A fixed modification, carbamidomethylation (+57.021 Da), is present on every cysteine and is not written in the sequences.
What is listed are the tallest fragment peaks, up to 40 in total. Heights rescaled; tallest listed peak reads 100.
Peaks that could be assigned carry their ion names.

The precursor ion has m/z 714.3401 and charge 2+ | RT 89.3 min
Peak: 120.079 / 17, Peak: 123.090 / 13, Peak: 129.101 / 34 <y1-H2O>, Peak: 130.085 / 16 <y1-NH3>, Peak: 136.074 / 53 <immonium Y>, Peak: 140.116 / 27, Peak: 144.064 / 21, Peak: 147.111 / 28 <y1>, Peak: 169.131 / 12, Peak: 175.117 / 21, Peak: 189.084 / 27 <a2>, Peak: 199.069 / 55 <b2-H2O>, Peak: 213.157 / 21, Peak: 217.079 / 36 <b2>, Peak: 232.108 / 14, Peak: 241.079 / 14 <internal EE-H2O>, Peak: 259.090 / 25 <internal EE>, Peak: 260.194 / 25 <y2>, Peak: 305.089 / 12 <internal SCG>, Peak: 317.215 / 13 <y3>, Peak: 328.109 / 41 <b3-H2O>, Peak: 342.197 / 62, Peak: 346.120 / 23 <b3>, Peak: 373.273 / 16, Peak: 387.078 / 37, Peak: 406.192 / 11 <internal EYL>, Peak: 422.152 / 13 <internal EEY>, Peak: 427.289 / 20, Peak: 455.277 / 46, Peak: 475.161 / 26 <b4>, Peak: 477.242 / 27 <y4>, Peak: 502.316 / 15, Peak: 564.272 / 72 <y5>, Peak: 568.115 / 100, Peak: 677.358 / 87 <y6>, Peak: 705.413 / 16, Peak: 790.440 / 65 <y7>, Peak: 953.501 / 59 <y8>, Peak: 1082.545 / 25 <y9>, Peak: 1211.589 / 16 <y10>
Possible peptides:
  DTEEYLLSCGLK, probability 0.99
Mods: only the fixed ones | Calculated mass: 1426.6650 Da | Matched intensity: 64% | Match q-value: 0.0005

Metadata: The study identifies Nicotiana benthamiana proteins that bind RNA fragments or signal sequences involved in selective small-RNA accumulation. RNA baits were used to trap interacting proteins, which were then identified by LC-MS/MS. Recorded for this sample: organism: Nicotiana benthamiana. Digestion of the proteins employed trypsin. Measured on Orbitrap Exploris 480 (HCD).